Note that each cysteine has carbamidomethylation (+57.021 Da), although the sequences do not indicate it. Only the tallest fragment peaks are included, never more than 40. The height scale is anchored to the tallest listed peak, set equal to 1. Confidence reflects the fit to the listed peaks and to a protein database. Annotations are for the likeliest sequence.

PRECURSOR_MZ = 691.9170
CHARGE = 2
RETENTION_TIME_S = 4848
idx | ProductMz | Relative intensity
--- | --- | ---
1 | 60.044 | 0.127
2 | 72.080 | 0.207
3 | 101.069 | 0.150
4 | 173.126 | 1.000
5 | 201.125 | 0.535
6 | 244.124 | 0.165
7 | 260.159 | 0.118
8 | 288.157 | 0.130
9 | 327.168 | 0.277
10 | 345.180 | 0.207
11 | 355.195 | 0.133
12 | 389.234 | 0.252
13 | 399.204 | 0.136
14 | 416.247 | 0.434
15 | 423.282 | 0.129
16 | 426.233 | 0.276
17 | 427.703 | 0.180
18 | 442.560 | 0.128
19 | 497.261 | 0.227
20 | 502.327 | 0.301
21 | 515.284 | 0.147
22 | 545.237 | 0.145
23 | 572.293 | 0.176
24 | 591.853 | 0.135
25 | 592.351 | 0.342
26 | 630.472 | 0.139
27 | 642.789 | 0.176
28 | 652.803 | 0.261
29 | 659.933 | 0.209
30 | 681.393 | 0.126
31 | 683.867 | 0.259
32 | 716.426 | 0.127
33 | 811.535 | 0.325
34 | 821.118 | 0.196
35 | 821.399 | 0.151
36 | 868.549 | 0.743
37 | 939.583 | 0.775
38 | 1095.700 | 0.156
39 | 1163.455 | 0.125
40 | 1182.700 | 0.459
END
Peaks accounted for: 389.234 [y3]; 502.327 [y4]; 811.535 [y7]; 868.549 [y8]; 939.583 [y9]; 1182.700 [y12]; 591.853 [y12++]; 201.125 [b2]; 288.157 [b3]; 345.180 [b4]; 515.284 [b6]; 572.293 [b7]; 327.168 [b4-H2O]; 426.233 [b5-H2O]; 173.126 [a2]; 260.159 [a3]; 60.044 [immonium S]; 72.080 [immonium V]
Best match: TVSGVAGPLVILEK
Estimated probability: 99%
Modified residues: none
Precursor error: +1.0 ppm
Intensity explained: 60%
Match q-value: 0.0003
Order not shown by the fragments: T1-V2, P8-V10, L12-K14

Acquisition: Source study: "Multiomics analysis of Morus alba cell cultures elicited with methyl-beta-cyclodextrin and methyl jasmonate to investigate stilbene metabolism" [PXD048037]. Species of origin: Morus alba. The sample: material: suspension culture cells; extract: total protein, phenol extraction, tryptic digest. Peptides were generated by digestion with trypsin. Acquired on 6550 iFunnel Q-TOF LC/MS with CID.